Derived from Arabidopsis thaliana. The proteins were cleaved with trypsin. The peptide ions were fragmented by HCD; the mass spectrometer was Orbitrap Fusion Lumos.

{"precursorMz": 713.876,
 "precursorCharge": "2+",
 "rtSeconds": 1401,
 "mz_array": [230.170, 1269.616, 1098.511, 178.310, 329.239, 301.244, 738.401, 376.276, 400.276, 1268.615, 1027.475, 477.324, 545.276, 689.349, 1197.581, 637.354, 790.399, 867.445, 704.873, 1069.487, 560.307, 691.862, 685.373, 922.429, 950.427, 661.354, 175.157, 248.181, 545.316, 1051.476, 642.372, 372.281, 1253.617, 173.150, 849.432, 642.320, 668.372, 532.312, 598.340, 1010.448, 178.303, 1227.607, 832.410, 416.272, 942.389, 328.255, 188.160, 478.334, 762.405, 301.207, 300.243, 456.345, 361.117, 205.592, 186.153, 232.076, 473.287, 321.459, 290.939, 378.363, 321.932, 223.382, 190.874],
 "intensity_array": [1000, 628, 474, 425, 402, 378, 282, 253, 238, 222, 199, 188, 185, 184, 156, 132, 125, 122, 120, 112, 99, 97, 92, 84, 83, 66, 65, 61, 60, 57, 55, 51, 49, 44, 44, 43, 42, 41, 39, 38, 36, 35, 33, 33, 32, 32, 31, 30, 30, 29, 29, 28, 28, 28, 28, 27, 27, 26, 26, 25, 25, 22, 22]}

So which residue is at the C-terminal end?
That is lysine (K).

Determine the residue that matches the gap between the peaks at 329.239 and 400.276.
It works out to 71.037, which fits alanine (A) (residue mass 71.037).

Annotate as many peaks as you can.
376.276 [y1+], 477.324 [y2+], 637.354 [y3+], 738.401 [y4+], 867.445 [y5+], 1027.475 [y6+], 1098.511 [y7+], 329.239 [b1+], 400.276 [b2+], 560.307 [b3+], 689.349 [b4+], 790.399 [b5+], 950.427 [b6+], 1051.476 [b7+], 849.432 [y5-H2O+], 1010.448 [y6-NH3+], 301.244 [a1+], 372.281 [a2+], 532.312 [a3+], 661.354 [a4+], 762.405 [a5+], 922.429 [a6+], 704.873 [p-H2O++], 232.076 [int AC(+57.02)], 361.117 [int AC(+57.02)E], 230.170 [tag ion]

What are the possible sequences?
* (+229.16)-VAC(+57.02)ETC(+57.02)TK(+229.16): 99%

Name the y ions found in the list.
y1, y2, y3, y4, y5, y6 and y7.

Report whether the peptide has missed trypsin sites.
Missed sites: 0.

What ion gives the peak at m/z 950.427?
m/z 950.427 is assigned as b6+, that is, the first 6 residues (VACETC), charge 1+.

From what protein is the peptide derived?
S-adenosylmethionine synthase 3 (METK3, Q9SJL8), residues 40 to 47 (shared; other genes: 5).